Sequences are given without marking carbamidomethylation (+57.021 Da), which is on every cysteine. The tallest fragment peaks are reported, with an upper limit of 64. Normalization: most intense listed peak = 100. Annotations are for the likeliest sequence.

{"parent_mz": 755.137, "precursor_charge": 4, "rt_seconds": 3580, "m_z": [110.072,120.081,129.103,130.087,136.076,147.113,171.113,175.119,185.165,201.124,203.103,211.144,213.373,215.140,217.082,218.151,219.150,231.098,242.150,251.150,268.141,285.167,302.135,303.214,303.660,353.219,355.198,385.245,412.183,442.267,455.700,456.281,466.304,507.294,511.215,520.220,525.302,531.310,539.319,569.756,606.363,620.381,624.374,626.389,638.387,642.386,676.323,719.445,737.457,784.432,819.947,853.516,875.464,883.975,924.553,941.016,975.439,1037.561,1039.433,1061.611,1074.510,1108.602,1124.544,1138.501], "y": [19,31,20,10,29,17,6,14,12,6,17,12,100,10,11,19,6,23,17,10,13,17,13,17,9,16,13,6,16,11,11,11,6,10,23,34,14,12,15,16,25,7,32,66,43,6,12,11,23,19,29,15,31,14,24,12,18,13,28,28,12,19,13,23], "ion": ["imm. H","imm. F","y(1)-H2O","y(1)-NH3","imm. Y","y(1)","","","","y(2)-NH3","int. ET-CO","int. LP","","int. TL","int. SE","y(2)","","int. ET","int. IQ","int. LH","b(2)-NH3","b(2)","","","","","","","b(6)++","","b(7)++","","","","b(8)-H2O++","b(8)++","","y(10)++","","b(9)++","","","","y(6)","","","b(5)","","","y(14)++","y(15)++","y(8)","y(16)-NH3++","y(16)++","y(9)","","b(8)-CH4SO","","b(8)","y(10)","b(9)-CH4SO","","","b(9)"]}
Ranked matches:
* QRPM(+15.99)FM(+15.99)SEVIQAYETLHANLPPTLAK: 0.99
Mods: oxidation on M4 and oxidation on M6
Chemical formula: C134H213N35O40S2
Calculated monoisotopic mass: 3016.5150 Da
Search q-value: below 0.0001
Protein: Symplekin (SYMPK, Q92797)
Location: 266-291
Neutral mass: 3016.519 Da
Order not fixed by the main ion series: Q1-R2, P3-F5, Y13-L16, N19-L20, P21-L24

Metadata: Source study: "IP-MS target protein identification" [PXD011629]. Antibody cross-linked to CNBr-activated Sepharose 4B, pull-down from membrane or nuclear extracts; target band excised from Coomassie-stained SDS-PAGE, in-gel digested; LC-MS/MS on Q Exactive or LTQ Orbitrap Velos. Sample conditions: material: SDS-PAGE gel band of immunoprecipitate; treatment: immunoprecipitation with monoclonal antibody; extract: antibody pull-down, in-gel digest. The proteins underwent trypsin digestion. Which fragmentation method? HCD.